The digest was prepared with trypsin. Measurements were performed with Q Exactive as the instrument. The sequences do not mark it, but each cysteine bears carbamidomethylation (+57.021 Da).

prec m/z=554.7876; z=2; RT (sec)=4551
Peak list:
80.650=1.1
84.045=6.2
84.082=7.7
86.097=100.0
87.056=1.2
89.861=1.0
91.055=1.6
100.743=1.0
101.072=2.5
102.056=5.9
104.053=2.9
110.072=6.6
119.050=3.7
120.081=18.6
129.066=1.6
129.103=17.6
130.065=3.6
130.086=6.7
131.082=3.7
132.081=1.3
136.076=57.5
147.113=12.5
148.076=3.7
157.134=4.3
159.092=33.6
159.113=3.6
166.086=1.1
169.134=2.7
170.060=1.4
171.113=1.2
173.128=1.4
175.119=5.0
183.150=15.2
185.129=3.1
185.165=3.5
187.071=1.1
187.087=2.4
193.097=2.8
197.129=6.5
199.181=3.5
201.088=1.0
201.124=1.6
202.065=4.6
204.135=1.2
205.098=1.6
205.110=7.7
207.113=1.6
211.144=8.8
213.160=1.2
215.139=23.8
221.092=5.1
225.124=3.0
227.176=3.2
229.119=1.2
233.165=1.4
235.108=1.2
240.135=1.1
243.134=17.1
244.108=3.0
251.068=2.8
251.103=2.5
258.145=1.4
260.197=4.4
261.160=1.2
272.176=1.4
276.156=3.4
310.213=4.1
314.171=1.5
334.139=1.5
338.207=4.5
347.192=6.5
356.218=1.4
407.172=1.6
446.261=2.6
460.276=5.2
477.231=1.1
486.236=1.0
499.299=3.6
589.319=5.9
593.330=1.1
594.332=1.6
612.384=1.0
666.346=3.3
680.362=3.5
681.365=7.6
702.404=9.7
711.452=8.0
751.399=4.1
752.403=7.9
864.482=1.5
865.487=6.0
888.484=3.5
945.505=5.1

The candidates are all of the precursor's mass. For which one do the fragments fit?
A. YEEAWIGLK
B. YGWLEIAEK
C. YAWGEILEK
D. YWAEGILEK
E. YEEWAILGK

Final answer: B, YGWLEIAEK. Matched b and y ions stand at 3 for A, 10 for B, 4 for C, 3 for D and 3 for E.

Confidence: 0.99
Peak labels: 84.045 Imm-E-H2O; 84.082 Imm-K-NH3; 86.097 Imm-L/I; 102.056 Imm-E; 129.103 y1-H2O; 130.086 y1-NH3; 136.076 Imm-Y; 147.113 y1; 157.134 int(IA-CO); 159.092 Imm-W; 185.129 int(IA); 193.097 a2; 201.088 int(AE); 215.139 int(LE-CO); 221.092 b2; 225.124 int(LE-H2O); 243.134 int(LE); 244.108 int(GW); 258.145 y2-H2O; 276.156 y2; 314.171 int(EIA); 338.207 int(LEI-H2O); 347.192 y3; 356.218 int(LEI); 407.172 b3; 460.276 y4; 486.236 int(GWLE); 589.319 y5; 702.404 y6; 888.484 y7; 945.505 y8